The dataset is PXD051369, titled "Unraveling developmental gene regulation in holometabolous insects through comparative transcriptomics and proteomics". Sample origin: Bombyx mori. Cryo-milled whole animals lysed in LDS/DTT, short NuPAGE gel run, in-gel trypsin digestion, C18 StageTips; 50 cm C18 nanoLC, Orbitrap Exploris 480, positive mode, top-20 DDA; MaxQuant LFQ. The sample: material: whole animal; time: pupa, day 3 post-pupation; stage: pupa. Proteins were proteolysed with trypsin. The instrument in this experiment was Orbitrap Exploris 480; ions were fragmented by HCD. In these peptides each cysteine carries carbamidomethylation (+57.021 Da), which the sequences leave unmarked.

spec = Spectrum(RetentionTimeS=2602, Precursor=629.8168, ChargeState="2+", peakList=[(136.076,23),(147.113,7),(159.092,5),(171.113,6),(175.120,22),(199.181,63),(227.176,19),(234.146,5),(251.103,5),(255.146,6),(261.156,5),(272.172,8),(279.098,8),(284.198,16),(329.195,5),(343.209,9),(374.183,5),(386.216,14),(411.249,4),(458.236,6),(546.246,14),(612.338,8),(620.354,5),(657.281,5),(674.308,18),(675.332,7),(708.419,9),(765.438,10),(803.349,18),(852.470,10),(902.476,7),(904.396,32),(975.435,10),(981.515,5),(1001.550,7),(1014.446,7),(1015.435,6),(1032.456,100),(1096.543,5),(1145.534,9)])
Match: LLGATEQCGPGR, almost certain, 98%
Chemical formula: C51H87N17O18S
Calculated mass: 1257.6136 Da
Share of listed intensity explained: 68%
Bonds covered: 10 of 11
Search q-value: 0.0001
From protein: Uncharacterized protein (101746349, A0A8R2AQL1)
Species: Bombyx mori
What each peak is: 171.113 int(LG), 175.120 y1, 199.181 a2, 227.176 b2, 284.198 b3, 329.195 y3, 386.216 y4, 546.246 y5, 657.281 y6-NH3, 674.308 y6, 803.349 y7, 904.396 y8, 975.435 y9, 1014.446 y10-H2O, 1015.435 y10-NH3, 1032.456 y10, 1145.534 y11